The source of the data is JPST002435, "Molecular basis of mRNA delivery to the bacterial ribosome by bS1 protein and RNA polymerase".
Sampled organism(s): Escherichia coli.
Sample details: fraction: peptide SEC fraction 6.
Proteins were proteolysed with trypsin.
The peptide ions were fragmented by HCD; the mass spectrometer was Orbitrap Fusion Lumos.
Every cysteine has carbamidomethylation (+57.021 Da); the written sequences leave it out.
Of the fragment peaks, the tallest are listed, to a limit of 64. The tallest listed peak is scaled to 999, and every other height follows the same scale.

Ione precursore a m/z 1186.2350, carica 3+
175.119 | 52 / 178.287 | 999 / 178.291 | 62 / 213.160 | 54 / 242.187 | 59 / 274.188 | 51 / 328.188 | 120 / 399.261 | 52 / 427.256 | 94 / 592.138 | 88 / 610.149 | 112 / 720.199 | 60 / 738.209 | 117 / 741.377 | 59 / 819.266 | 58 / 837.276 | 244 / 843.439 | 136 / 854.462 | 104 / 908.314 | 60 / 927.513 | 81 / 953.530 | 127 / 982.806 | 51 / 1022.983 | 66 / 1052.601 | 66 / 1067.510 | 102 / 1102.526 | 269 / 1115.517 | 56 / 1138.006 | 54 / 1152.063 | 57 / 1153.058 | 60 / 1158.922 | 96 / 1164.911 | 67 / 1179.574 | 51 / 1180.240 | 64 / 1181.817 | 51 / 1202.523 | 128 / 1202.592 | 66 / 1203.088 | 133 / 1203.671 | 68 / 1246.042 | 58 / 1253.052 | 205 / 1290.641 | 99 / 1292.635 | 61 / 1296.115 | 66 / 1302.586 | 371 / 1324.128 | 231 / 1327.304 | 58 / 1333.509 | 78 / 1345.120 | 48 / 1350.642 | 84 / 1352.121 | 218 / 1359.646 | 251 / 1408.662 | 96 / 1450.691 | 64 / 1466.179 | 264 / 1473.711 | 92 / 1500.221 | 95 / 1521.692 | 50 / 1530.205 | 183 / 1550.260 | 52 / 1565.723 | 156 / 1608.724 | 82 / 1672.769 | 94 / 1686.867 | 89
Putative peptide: no peptide assigned
Observed mass: 3555.683 Da